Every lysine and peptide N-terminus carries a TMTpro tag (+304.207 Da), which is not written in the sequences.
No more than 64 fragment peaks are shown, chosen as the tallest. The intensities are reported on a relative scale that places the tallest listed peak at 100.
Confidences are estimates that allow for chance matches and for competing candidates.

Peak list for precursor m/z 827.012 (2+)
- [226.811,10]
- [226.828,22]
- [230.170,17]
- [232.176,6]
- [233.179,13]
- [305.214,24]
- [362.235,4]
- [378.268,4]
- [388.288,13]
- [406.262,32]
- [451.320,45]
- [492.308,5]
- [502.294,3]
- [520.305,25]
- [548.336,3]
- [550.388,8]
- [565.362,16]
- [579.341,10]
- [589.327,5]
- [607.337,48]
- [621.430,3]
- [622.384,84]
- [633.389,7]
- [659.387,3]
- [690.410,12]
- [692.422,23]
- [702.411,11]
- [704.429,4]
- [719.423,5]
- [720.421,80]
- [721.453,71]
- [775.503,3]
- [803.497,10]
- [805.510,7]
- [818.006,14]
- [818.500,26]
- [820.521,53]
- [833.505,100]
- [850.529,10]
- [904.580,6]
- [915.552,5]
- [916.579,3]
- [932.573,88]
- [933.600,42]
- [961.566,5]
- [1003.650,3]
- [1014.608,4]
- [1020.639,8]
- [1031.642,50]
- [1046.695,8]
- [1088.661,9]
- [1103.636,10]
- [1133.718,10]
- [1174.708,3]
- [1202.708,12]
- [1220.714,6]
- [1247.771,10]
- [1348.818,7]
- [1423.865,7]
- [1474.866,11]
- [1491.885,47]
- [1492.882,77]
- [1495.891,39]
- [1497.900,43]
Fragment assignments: intact tag = 305.214; a1 = 378.268; b1 = 406.262; y1 = 451.320; a2 = 492.308; b2-18 = 502.294; b2 = 520.305; y2-17 = 548.336; y2 = 565.362; a3 = 579.341; b3-18 = 589.327; b3 = 607.337; y3 = 622.384; a4 = 692.422; b4-18 = 702.411; y4-17 = 704.429; b4 = 720.421; y4 = 721.453; y5-17 = 803.497; a5 = 805.510; precursor-18^2 = 818.006; precursor-17^2 = 818.500; y5 = 820.521; b5 = 833.505; a6 = 904.580; b6-17 = 915.552; y6-17 = 916.579; b6 = 932.573; y6 = 933.600; a7 = 1003.650; b7-17 = 1014.608; b7 = 1031.642; y7 = 1046.695; b8 = 1088.661; y8 = 1133.718; a9 = 1174.708; b9 = 1202.708; y9 = 1247.771
Suggested sequence: TNSIIVVGNK
ID confidence: high, 99%
Mods: only the fixed ones | Chemical formula: C61[13C]14H131N15[15N]4O21 | Share of listed intensity explained: 71% | Backbone bonds with an ion: 9 of 9 | From protein: General secretion pathway protein D (gspD, Q6MMM9)

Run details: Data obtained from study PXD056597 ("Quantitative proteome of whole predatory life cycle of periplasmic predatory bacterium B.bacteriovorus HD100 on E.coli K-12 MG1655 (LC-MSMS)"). The sample originates from Bdellovibrio bacteriovorus HD100. Conditions of this sample: strain: HD100 and K-12 MG1655; material: cell pellet; genotype: wild type; medium: Ca/HEPES buffer. Proteins were cut into peptides with trypsin. The peptides were measured on Orbitrap Fusion Lumos.